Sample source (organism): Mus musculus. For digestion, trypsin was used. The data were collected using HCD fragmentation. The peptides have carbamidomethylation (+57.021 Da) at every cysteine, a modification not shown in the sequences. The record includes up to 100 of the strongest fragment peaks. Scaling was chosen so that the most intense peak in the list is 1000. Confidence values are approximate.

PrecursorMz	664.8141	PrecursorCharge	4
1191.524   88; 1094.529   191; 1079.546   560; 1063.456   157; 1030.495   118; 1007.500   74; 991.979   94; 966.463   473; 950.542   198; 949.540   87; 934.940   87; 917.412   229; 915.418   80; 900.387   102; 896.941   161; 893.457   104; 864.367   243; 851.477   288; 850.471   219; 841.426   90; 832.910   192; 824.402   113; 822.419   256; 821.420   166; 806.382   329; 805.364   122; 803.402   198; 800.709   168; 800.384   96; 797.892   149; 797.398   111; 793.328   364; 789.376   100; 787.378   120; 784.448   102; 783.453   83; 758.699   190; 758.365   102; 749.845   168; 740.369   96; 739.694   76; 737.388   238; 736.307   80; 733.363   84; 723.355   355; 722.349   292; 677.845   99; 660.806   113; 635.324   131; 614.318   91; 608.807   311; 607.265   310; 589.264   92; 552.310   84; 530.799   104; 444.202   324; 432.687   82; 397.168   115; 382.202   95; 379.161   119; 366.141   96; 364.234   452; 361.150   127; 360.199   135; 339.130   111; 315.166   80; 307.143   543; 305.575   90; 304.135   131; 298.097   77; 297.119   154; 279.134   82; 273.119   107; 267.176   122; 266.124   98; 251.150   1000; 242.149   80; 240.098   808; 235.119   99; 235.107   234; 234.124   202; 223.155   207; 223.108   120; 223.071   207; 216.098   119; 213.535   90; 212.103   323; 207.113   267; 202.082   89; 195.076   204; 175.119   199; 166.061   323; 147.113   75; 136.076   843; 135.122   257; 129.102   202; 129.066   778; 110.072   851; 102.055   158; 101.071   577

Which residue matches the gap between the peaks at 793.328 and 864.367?
Observed 71.039, residue mass 71.037, matched to alanine (A).

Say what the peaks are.
y1 = 147.113, y2 = 307.143, y3 = 444.202, y4 = 607.265, y4^2 = 304.135, y5 = 736.307, y6 = 793.328, y6^2 = 397.168, y7 = 864.367, y7^2 = 432.687, y9 = 1063.456, y10 = 1191.524, y13^2 = 749.845, y16^2 = 934.940, y20^3 = 758.365, y21^3 = 787.378, y22^3 = 806.382, b2 = 240.098, b3 = 297.119, b9 = 917.412, b10 = 1030.495, b14^2 = 733.363, b15^2 = 797.398, b16^2 = 832.910, b17^2 = 896.941, y1-18 = 129.102, y14-17^2 = 805.364, b2-17 = 223.071, b4-18 = 366.141, b9-17 = 900.387, b16-17^2 = 824.402, a2 = 212.103, GSG internal = 202.082, QGS internal = 273.119, Imm-Q = 101.071, Imm-E = 102.055, Imm-H = 110.072, Imm-Y = 136.076, y20^3 13C = 758.699

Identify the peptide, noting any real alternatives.
- [-17.0265]-QQGSGPHLELQGLHQAQAGEYHCK, firm, 99%

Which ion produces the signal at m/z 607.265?
m/z 607.265 is assigned as y4, that is, the last 4 residues (YHCK), charge 1+.

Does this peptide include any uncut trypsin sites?
It has none.